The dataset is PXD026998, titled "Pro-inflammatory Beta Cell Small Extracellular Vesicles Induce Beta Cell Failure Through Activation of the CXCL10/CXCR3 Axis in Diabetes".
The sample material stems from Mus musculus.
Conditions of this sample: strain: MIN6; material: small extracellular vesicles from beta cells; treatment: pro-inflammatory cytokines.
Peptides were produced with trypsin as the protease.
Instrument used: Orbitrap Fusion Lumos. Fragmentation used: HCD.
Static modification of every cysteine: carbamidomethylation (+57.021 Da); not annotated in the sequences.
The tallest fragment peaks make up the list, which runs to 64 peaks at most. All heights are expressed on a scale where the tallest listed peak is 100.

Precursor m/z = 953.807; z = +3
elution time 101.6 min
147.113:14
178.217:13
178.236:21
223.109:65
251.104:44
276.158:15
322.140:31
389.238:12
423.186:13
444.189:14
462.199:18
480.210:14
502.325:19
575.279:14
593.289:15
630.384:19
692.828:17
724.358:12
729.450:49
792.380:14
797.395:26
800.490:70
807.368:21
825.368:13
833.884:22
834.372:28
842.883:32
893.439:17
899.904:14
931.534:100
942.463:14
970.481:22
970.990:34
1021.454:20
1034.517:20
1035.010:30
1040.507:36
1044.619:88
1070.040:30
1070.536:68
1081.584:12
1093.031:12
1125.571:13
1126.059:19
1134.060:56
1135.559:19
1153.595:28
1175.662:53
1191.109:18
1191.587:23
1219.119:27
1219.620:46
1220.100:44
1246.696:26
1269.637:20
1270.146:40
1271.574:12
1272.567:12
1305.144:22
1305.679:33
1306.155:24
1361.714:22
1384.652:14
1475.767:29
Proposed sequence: unknown